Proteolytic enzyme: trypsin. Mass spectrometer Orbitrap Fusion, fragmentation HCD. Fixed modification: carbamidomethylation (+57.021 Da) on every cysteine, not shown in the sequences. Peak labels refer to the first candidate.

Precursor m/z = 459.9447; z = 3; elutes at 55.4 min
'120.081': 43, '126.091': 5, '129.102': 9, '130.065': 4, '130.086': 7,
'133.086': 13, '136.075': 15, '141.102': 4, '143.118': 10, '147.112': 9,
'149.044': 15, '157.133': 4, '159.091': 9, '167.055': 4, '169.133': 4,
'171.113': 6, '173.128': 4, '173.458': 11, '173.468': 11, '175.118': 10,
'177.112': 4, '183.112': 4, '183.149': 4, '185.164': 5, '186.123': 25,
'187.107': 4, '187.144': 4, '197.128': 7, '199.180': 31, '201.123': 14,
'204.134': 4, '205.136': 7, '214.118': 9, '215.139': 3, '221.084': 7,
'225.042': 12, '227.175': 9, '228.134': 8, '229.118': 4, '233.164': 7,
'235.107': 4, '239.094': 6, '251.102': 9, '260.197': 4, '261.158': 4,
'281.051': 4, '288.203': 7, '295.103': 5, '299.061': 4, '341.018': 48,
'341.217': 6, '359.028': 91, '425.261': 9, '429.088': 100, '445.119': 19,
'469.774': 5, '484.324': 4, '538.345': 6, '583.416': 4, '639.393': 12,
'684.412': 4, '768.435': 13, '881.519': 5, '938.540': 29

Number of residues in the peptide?
Residue count: 12.

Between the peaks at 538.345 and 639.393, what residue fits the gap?
For a gap of 101.048, the match is threonine (T), with residue mass 101.048.

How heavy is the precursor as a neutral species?
Neutral mass = 3 × (m/z − 1.00728) = 1376.812 Da.

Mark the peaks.
175.118: y1 | 288.203: y2 | 425.261: y3 | 538.345: y4 | 639.393: y5 | 768.435: y6 | 881.519: y7 | 938.540: y8 | 469.774: y8^2 | 227.175: b2 | 341.217: b3 | 199.180: a2

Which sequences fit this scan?
  LLNVGLETLHLR (0.99)